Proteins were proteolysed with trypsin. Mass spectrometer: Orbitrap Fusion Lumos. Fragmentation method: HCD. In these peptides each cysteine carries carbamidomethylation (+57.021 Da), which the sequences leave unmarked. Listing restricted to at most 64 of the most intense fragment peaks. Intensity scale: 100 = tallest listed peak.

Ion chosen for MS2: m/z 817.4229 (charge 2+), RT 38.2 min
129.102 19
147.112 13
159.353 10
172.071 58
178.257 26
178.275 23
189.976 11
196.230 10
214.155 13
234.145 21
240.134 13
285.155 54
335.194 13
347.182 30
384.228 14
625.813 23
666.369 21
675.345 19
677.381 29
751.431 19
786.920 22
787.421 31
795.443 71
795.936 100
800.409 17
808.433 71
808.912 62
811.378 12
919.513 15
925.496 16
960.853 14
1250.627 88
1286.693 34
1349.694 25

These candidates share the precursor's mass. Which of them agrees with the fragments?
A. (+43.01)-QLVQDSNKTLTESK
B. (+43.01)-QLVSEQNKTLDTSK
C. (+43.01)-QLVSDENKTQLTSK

(C)
Matching the b and y ions to the spectrum gives 9 for A, 10 for B and 12 for C.

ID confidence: 0.90
Annotated peaks: 147.112 is y1 +K | 234.145 is y2 +S | 335.194 is y3 +T | 677.381 is y6 +TQL | 919.513 is y8 +NK | 1250.627 is y11 +SDE | 625.813 is y11++ | 1349.694 is y12 +V | 675.345 is y12++ | 172.071 is b1 +(+43.01)-Q | 285.155 is b2 +L | 384.228 is b3 +V | 129.102 is y1-H2O | 808.433 is parent-H2O++ | 808.912 is parent-NH3++